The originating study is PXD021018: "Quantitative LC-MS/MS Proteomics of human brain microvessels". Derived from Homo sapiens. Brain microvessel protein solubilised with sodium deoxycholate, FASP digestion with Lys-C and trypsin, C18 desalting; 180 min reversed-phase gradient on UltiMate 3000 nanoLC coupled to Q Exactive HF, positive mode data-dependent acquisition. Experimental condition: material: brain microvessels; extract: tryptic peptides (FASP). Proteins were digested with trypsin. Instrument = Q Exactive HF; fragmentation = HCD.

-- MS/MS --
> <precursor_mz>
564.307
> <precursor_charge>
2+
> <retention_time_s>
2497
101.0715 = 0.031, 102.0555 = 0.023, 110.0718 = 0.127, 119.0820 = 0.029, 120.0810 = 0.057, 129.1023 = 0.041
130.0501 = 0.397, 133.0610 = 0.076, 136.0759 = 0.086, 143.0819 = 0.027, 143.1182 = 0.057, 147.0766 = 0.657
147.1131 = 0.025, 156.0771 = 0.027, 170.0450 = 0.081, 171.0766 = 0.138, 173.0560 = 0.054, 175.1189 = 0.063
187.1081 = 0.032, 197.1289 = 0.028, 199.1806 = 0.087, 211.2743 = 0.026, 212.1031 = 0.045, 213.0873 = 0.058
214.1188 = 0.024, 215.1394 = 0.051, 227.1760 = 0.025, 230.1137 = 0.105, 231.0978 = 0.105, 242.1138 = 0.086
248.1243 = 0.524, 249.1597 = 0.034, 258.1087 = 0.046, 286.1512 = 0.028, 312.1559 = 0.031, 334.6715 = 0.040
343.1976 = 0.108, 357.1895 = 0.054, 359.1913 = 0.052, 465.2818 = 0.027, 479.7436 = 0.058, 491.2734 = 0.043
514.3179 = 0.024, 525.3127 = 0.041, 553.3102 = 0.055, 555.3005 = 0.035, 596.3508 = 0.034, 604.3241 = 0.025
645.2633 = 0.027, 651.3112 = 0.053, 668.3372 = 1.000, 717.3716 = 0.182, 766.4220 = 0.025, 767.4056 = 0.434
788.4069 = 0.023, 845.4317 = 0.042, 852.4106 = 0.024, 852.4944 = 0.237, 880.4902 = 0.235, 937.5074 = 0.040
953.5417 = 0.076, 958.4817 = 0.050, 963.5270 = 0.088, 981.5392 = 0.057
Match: REAPVDVLTQ, very strong, 99%
Theoretical neutral mass: 1126.5982 Da; Cleavages seen: 7 of 9; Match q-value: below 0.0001; From protein: Voltage-gated monoatomic cation channel TMEM109 (TMEM109, Q9BVC6); Order not fixed by the main ion series: R1-E2, P4-V5
Interpreted peaks:
- Q immonium, 101.0715
- E immonium, 102.0555
- y1-NH3+, 130.0501
- y1+, 147.0766
- internal-PV, 197.1289
- internal-LT, 215.1394
- y2-H2O+, 230.1137
- y2-NH3+, 231.0978
- y2+, 248.1243
- b2+, 286.1512
- internal-PVD, 312.1559
- b6++, 334.6715
- y3-H2O+, 343.1976
- b3+, 357.1895
- b9++, 491.2734
- a5+, 525.3127
- b5+, 553.3102
- parent-H2O++, 555.3005
- b6-NH3+, 651.3112
- b6+, 668.3372
- b7+, 767.4056
- a8+, 852.4944
- b8+, 880.4902
- a9+, 953.5417
- b9-H2O+, 963.5270
- b9+, 981.5392